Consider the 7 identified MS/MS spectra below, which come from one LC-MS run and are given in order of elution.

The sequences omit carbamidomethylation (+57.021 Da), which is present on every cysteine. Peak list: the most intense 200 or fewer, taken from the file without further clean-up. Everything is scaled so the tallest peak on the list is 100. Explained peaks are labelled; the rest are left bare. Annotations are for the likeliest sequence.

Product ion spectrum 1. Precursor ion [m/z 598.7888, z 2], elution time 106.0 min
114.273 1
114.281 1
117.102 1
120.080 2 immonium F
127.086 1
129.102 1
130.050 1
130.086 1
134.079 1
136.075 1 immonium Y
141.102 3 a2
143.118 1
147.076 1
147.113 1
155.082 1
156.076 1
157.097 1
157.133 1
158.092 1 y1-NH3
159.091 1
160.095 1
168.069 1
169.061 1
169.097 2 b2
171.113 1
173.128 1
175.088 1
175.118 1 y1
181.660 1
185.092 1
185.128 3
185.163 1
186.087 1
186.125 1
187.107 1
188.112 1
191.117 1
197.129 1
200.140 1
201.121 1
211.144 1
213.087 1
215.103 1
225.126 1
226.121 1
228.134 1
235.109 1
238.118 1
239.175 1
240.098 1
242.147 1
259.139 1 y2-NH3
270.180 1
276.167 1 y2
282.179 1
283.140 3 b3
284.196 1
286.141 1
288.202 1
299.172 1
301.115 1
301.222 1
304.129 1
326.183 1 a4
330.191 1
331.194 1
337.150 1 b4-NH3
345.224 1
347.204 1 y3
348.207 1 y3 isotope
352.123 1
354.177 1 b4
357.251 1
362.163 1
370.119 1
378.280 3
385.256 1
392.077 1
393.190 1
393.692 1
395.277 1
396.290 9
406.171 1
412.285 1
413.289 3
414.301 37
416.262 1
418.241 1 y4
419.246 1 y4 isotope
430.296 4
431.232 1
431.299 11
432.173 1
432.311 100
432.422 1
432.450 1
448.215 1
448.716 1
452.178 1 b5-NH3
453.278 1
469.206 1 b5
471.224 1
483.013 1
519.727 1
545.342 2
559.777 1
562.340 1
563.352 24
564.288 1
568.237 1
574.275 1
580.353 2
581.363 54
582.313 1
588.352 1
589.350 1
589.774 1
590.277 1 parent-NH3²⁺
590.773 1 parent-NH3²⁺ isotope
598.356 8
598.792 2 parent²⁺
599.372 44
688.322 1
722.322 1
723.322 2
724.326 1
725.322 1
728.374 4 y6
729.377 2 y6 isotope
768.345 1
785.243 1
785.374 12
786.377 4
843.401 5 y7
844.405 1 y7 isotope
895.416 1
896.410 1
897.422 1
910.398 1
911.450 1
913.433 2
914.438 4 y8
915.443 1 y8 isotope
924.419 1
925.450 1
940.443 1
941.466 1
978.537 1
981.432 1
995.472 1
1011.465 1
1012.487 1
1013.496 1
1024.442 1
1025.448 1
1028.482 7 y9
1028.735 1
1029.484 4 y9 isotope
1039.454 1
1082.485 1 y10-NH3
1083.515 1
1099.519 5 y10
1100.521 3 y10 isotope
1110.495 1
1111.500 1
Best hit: PANADFYAATR
Assignment confidence: high
Modifications: none
Elemental formula: C53H77N15O17
Explained intensity: 13%
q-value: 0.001

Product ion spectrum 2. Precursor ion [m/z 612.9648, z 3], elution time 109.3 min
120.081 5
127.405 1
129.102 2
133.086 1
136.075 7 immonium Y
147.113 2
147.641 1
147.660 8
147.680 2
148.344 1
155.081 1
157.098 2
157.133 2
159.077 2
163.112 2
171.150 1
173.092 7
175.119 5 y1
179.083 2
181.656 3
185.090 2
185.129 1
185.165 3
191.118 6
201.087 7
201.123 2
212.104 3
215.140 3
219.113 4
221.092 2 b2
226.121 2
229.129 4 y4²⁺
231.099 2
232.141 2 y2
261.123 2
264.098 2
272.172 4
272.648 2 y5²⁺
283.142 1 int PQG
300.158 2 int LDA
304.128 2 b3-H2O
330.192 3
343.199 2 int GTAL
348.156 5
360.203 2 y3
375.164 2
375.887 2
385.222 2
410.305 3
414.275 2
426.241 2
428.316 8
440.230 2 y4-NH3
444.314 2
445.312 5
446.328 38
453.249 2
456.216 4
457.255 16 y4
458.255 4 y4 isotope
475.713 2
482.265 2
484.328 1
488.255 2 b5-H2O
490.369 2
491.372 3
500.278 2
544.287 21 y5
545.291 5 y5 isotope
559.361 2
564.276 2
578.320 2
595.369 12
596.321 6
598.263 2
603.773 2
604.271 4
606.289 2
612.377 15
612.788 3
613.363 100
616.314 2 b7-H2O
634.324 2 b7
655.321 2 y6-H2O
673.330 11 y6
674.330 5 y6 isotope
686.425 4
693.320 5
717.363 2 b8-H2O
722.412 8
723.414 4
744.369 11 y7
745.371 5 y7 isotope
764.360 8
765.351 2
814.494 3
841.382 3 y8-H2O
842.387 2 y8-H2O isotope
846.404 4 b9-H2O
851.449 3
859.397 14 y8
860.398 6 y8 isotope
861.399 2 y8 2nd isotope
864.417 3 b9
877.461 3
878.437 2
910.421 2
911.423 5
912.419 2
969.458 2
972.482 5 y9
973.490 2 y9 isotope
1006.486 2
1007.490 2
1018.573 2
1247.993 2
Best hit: YGTALGATELDAESPQGR isolated at M+1
Assignment confidence: very high
Modifications: none
Elemental formula: C77H122N22O30
Explained intensity: 29%
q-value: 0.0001

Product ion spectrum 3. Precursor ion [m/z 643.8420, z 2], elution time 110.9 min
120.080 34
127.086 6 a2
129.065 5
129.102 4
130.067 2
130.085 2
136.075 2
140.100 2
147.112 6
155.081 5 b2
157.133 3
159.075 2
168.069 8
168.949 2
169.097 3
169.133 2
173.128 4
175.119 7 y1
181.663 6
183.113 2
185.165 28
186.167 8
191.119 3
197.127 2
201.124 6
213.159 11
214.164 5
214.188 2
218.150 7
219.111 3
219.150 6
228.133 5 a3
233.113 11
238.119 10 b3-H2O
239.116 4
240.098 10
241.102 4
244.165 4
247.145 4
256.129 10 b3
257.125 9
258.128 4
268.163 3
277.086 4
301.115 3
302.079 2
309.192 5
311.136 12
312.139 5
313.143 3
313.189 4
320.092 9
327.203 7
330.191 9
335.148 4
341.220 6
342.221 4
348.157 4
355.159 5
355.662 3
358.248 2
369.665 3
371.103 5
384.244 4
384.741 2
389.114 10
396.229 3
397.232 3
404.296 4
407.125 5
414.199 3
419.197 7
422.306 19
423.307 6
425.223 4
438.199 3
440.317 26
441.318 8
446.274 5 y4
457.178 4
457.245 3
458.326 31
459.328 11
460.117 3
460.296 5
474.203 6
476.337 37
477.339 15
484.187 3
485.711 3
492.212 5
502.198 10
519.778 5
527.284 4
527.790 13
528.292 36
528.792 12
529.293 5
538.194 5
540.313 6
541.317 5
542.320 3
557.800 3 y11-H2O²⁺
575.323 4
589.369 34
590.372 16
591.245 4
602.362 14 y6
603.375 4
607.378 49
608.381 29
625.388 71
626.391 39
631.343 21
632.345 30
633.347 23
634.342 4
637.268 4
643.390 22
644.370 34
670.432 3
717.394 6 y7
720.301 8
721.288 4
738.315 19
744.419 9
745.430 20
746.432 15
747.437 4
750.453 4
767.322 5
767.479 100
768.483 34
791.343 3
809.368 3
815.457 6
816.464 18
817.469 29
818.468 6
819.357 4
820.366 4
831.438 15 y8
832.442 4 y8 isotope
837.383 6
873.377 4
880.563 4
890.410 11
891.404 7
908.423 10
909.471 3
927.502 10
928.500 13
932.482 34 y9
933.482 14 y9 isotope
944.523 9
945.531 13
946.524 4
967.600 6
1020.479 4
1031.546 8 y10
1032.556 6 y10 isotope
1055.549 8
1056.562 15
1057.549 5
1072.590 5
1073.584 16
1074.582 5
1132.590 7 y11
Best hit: GPTVTNDGVTVAR
Assignment confidence: high
Modifications: none
Elemental formula: C53H91N17O20
Explained intensity: 10%
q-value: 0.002
Peptide ends: one end was not made by the enzyme

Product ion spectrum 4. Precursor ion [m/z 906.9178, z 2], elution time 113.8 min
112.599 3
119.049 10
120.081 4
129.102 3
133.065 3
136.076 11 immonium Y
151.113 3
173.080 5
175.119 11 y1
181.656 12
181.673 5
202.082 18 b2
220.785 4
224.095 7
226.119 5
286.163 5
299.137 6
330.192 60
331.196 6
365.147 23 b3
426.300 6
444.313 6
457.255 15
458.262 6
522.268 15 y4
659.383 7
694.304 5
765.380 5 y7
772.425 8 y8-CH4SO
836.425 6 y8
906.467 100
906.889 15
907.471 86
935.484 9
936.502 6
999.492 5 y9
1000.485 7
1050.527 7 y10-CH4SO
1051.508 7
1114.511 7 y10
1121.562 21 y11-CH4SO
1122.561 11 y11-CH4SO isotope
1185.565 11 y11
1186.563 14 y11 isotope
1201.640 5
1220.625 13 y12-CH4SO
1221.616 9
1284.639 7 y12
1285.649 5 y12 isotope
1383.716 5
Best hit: SNYYVADYAGSVSIM(+15.99)R isolated at M+1
Assignment confidence: very high
Modifications: oxidation on M15
Elemental formula: C79H118N20O27S
Explained intensity: 31%
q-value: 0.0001

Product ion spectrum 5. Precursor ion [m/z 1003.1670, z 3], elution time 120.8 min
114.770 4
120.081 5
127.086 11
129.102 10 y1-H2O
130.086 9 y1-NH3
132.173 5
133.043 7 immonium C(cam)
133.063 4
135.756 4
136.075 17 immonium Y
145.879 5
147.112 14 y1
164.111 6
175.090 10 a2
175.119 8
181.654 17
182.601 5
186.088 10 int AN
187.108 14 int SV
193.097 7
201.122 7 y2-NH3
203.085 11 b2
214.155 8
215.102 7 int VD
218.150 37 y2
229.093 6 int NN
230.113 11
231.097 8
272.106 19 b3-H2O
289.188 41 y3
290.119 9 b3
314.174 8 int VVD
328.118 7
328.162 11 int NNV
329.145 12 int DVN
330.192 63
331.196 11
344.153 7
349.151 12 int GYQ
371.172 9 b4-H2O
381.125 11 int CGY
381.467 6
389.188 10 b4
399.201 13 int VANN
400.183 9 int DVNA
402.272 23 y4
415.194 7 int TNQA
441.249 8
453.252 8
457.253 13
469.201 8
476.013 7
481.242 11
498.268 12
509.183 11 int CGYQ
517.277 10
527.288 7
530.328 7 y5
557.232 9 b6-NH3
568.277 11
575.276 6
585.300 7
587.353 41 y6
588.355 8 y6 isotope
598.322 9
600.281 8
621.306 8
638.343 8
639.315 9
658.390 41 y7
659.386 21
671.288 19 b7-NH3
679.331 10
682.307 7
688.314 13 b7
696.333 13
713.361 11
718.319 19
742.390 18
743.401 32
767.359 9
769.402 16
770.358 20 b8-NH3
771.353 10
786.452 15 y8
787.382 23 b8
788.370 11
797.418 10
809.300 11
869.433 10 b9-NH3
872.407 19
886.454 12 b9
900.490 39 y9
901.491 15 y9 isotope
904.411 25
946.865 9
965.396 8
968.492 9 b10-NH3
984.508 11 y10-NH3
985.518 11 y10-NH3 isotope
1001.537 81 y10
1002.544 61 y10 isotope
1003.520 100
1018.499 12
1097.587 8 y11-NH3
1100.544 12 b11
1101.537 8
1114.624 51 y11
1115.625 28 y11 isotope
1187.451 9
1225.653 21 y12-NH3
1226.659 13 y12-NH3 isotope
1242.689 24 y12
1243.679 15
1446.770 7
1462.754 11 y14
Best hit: AMSVANNVVVDVNACGYQITNQAGQIAAK isolated at M+1
Assignment confidence: very high
Modifications: only the fixed ones
Elemental formula: C126H208N38O43S2
Explained intensity: 56%
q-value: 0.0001

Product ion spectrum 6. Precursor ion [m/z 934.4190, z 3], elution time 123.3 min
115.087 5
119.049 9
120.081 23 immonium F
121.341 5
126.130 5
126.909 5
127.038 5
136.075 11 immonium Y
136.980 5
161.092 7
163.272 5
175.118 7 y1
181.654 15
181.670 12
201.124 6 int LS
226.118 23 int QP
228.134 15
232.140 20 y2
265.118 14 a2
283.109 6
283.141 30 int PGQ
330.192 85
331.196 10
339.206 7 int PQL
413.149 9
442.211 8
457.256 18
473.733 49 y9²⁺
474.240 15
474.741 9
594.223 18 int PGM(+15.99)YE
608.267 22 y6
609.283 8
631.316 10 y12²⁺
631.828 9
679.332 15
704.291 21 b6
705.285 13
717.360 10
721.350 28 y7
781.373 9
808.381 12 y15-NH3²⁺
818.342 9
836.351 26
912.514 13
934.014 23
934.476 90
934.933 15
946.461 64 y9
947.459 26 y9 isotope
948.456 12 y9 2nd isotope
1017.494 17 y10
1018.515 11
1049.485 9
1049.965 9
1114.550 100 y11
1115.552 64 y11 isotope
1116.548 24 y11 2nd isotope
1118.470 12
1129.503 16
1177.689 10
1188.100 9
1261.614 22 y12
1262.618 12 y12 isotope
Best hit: EYEPGQPGM(+15.99)YELEFPAPQLSSSDGR isolated at M+1
Assignment confidence: high
Modifications: oxidation on M9
Elemental formula: C122H178N30O44S
Explained intensity: 53%
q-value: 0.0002

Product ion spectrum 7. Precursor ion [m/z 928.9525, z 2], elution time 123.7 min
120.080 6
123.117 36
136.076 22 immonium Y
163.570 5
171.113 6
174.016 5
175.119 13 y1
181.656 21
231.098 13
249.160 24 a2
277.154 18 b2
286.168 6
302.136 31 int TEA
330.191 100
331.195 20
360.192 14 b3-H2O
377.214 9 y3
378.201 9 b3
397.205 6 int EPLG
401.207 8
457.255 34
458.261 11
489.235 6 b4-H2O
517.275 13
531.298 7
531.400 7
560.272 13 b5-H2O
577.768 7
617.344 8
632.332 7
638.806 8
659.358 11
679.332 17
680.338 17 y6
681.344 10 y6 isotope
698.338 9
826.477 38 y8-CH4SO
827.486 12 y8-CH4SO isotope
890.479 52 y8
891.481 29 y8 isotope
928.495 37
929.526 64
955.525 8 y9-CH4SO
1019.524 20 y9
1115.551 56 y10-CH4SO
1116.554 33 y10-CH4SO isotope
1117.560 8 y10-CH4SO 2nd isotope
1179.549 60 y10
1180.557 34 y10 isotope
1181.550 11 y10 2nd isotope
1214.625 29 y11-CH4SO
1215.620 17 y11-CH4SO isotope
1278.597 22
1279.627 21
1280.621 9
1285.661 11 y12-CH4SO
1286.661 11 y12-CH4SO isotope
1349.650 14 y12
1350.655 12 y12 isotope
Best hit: YLTEAVCEPLGM(+15.99)VTTR isolated at M+1
Assignment confidence: very high
Modifications: oxidation on M12
Elemental formula: C79H130N20O27S2
Explained intensity: 56%
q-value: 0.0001

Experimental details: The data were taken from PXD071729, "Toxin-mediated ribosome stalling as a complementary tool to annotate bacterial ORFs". Origin (species): Mycobacterium tuberculosis H37Rv. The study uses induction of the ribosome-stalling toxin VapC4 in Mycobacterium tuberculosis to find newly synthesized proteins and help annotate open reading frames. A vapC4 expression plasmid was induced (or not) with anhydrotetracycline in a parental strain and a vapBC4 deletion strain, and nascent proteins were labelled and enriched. Digested with trypsin. These spectra were measured on Orbitrap Eclipse.